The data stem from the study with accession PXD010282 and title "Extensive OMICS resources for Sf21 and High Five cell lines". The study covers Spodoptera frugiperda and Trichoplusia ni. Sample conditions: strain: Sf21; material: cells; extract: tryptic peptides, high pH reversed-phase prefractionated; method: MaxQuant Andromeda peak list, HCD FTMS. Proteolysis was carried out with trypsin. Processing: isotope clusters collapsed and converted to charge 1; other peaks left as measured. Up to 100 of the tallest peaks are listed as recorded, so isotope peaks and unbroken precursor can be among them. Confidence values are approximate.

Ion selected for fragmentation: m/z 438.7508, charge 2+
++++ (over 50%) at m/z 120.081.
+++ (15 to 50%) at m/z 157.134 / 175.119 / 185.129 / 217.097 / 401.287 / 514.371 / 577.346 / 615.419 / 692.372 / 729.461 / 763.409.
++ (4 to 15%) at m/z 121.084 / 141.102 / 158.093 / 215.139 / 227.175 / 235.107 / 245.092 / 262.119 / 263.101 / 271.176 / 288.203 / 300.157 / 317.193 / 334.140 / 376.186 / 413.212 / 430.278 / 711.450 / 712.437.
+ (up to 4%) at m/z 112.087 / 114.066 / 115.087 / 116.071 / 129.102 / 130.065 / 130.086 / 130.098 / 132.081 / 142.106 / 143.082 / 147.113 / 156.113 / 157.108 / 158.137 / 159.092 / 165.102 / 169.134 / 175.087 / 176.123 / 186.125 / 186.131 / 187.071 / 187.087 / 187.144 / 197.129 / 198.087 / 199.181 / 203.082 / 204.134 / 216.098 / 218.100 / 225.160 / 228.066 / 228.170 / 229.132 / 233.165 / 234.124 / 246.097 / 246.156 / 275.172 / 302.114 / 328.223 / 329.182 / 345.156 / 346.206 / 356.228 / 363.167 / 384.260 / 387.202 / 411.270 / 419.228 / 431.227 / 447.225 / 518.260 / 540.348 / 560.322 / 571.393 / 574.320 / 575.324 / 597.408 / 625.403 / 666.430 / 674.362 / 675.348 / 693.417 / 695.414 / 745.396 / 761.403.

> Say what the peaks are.
175.119 is y1 | 246.156 is y2 | 317.193 is y3 | 430.278 is y4 | 577.346 is y5 | 692.372 is y6 | 763.409 is y7 | 185.129 is b2 | 300.157 is b3 | 447.225 is b4 | 157.108 is y1-H2O | 158.093 is y1-NH3 | 229.132 is y2-NH3 | 560.322 is y5-NH3 | 674.362 is y6-H2O | 675.348 is y6-NH3 | 745.396 is y7-H2O | 157.134 is a2 | 419.228 is a4 | 115.087 is int. AA-CO | 143.082 is int. AA | 187.071 is int. AD | 235.107 is int. DF-CO | 263.101 is int. DF | 334.140 is int. ADF | 376.186 is int. DFL | 112.087 is imm(R-NH3) | 120.081 is imm(F) | 121.084 is imm(F) 13C | 158.137 is a2 13C | 176.123 is y1 13C | 186.131 is b2 13C

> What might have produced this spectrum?
LADFLAAR 99%

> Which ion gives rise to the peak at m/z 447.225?
Peak m/z 447.225 -> b4: the first 4 residues (LADF), charge 1+.

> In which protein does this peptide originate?
Protein FAM98B (LOC118276888, A0A9R0DZ46, Spodoptera frugiperda), residues 265 to 272; it is shared, with other genes numbering 1.

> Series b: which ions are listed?
b2, b3 and b4.

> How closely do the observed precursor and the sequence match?
The computed m/z is 438.7505; the error is therefore +0.6 ppm.